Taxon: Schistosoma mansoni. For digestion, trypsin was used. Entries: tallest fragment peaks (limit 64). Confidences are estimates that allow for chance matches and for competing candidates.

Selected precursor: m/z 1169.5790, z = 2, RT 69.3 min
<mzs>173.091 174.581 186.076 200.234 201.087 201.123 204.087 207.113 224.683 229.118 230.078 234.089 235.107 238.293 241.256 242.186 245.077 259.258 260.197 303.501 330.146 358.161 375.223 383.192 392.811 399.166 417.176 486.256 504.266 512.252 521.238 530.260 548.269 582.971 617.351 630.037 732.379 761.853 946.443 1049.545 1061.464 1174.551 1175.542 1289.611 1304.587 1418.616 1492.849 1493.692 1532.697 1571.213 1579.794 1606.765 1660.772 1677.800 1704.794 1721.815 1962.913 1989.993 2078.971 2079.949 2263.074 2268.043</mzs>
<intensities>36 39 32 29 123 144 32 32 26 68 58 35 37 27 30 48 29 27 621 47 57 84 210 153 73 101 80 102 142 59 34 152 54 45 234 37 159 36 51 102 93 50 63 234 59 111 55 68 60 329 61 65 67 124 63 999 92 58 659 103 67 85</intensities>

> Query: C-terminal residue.
Lysine, K.

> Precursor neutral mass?
Mass (neutral) 2337.143 Da, computed as (m/z − 1.00728) × 2.

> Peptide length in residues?
Number of residues: 20.

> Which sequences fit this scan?
- EAFSLIDQNRDGFIDIEDLK 0.99

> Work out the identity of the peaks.
a2 173.091 | b2 201.087 | int SL 201.123 | int FS-CO 207.113 | int ID 229.118 | int FS 235.107 | y2-H2O 242.186 | int ED 245.077 | y2 260.197 | b3-H2O 330.146 | int DIE 358.161 | y3 375.223 | b4-H2O 417.176 | y4-H2O 486.256 | y4 504.266 | b5-H2O 530.260 | b5 548.269 | y5 617.351 | y6 732.379 | y9 1049.545 | b11 1289.611 | b13 1493.692 | b14 1606.765 | y14-NH3 1660.772 | y14 1677.800 | b15-NH3 1704.794 | b15 1721.815 | b18 2078.971

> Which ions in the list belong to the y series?
y2, y3, y4, y5, y6, y9 and y14.

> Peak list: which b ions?
b2, b5, b11, b13, b14, b15 and b18.

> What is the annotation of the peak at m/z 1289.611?
It is b11 at m/z 1289.611: the first 11 residues (EAFSLIDQNRD), charge 1+.

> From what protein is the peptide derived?
Myosin regulatory light chain, putative (G4LUD9), residues 67 to 86.